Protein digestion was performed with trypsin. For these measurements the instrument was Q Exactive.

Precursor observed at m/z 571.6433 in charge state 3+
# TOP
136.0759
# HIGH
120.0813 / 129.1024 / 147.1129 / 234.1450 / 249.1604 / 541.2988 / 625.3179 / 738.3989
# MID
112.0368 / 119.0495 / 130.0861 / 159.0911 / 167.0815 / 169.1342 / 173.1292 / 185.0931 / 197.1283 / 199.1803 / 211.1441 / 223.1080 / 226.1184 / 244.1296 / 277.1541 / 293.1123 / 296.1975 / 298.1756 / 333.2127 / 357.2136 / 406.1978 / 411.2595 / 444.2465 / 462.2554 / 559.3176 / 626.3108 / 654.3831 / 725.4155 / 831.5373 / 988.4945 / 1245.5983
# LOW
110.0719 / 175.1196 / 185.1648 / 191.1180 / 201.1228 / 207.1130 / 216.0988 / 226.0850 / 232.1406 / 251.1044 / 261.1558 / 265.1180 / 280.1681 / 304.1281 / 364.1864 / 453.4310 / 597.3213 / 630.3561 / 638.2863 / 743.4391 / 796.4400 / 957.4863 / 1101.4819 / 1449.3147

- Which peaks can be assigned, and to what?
  147.1129,y1 +K
234.1450,y2 +S
333.2127,y3 +V
462.2554,y4 +E
625.3179,y5 +Y
738.3989,y6 +L
988.4945,y8 +SY
244.1296,b2 +KD
541.2988,b5 +PSI
654.3831,b6 +L
725.4155,b7 +A
129.1024,y1-H2O
130.0861,y1-NH3
444.2465,y4-H2O
226.1184,b2-H2O
167.0815,PS-H2O internal
173.1292,SI-CO internal
185.0931,PS internal
201.1228,SI internal
223.1080,SY-CO internal
249.1604,YL-CO internal
251.1044,SY internal
265.1180,YE-CO internal
277.1541,YL internal
293.1123,YE internal
298.1756,PSI internal
364.1864,SYL internal
406.1978,LYE internal
411.2595,PSIL internal
136.0759,imm Y

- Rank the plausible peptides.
  KDPSILASYLYEVSK [0.99]

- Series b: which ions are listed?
  b2, b5, b6 and b7.

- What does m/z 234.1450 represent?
  At m/z 234.1450 the ion is y2, which denotes the last 2 residues (SK), charge 1+.

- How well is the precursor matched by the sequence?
  The calculated m/z comes out at 571.6417, for an error of +2.8 ppm.

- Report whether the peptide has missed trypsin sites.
  After K1; 1 in total.